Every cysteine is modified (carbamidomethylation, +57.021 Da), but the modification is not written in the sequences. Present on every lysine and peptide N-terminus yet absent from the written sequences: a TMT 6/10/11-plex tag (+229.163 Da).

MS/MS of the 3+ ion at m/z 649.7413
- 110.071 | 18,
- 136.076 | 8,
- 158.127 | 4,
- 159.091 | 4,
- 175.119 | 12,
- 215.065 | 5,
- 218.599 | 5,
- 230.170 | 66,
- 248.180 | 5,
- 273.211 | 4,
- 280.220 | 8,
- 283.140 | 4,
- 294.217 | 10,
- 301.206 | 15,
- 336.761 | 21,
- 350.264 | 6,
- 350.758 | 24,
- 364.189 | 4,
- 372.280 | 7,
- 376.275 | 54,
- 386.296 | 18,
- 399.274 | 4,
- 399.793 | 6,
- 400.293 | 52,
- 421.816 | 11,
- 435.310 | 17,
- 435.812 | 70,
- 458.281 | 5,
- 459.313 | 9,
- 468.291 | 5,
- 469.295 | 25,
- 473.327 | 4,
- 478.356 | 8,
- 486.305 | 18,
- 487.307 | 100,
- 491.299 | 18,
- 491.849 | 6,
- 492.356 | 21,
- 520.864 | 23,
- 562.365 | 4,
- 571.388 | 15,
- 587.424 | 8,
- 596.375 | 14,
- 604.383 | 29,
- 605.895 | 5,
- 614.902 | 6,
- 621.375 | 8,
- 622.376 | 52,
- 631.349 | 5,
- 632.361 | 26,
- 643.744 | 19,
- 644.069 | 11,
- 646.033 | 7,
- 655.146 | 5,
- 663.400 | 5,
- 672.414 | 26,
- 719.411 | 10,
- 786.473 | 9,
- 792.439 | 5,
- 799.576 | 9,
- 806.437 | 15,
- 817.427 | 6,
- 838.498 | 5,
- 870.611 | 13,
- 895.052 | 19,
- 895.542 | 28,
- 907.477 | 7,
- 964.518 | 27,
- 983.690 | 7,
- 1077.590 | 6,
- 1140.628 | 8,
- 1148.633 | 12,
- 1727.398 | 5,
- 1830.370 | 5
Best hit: KIVAIGTSDLDK
How sure: almost certain
Other candidates: none close
Mods: only the fixed ones
Molecular formula: C79[13C]12H158N17[15N]3O25
Monoisotopic mass: 1946.2021 Da
Precursor error: +0.0 ppm
Cleavages seen: 11 of 11
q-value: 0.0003
Ions assigned:
230.170 → whole tag
294.217 → b1^2
350.758 → b2^2
376.275 → y1
400.293 → b3^2
435.812 → b4^2
491.299 → y2
492.356 → b5^2
520.864 → b6^2
571.388 → b7^2
587.424 → b1
604.383 → y3
605.895 → b8-H2O^2
614.902 → b8^2
643.744 → precursor-H2O^3
644.069 → precursor-NH3^3
672.414 → b9^2
719.411 → y4
786.473 → b11^2
799.576 → b3
806.437 → y5
870.611 → b4
907.477 → y6
964.518 → y7
983.690 → b5
1077.590 → y8
1148.633 → y9

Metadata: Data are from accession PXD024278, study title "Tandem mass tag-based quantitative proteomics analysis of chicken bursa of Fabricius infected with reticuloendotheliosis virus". The material is from Gallus gallus. The sample: strain: specific-pathogen-free chicken; material: bursa of Fabricius; fraction: 8. Proteolytic enzyme: trypsin. The instrument was Q Exactive Plus, and the fragmentation method was HCD.